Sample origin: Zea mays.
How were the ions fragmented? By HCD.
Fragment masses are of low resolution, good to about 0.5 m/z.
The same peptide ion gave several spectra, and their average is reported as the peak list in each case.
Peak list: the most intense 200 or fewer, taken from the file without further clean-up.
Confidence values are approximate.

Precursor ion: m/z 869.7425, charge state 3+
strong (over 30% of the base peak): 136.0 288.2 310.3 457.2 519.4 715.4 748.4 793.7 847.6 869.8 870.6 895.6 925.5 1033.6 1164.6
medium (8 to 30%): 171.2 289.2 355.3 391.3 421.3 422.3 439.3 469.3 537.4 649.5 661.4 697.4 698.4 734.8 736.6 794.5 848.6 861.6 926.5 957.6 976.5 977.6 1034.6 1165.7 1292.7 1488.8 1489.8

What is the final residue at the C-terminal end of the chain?
R, that is, arginine.

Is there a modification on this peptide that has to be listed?
No, none to report.

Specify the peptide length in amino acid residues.
23 residues long.

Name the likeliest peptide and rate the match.
EEPETEPLPPPVQMGEVSEEDLR
Estimated confidence: 99%

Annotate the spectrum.
288.2 [y2], 457.2 [a4], 649.5 [b12-18(2+)], 661.4 [y5], 697.4 [b6-18], 698.4 [b6-18 13C], 715.4 [b6], 748.4 [y6], 793.7 [y14(2+)], 847.6 [y7], 848.6 [y7 13C], 925.5 [b8], 926.5 [b8 13C], 976.5 [y8], 1033.6 [y9], 1034.6 [y9 13C], 1164.6 [y10], 1165.7 [y10 13C], 1292.7 [y11], 1488.8 [y13], 1489.8 [y13 13C]

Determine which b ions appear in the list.
b6 and b8.